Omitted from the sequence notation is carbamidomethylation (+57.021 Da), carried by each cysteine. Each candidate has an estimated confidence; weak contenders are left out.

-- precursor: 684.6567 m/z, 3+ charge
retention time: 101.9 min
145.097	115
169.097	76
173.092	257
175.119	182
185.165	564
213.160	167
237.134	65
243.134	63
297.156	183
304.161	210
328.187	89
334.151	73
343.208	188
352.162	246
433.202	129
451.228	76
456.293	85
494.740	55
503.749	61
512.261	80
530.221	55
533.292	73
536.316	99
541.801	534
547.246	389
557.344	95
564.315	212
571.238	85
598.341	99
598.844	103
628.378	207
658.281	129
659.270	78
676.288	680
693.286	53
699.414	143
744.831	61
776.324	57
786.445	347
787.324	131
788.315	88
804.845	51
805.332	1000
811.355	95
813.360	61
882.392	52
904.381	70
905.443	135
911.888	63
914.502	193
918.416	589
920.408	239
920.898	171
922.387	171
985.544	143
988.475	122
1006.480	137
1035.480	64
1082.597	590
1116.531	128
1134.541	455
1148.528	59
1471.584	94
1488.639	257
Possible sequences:
#1 LVDVHPEDTQLEENEER	secure, 99%
Modifications: none
Formula: C85H134N24O35
Error: +1.9 ppm
Share of listed intensity explained: 62%
Backbone bonds with an ion: 13 of 16
Organism: Homo sapiens
Order not shown by the fragments: L1-V2, P6-D8
Annotation:
y1	175.119
a2	185.165
b2	213.160
int VH	237.134
int LE	243.134
y2	304.161
b3	328.187
int DVH	352.162
y3	433.202
int VDVH	451.228
b9-H2O++	494.740
b9++	503.749
y4-NH3	530.221
a5	536.316
y4	547.246
b5	564.315
int PEDTQ	571.238
y5-H2O	658.281
y5-NH3	659.270
y5	676.288
y12++	744.831
y6-H2O	787.324
y6-NH3	788.315
y13-NH3++	804.845
y6	805.332
y13++	813.360
b8	905.443
y15-NH3++	911.888
y7	918.416
y15++	920.408
b9-H2O	988.475
b9	1006.480
b10-H2O	1116.531
b10	1134.541
y12	1488.639

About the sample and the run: The origin of the sample is Homo sapiens. Sample details: material: peripheral blood mononuclear cell nuclear extract; treatment: none (nuclear proteome); extract: nuclear extract, FASP digest; method: label-free, UPS2 spike-in. Tandem mass spectra were obtained by HCD.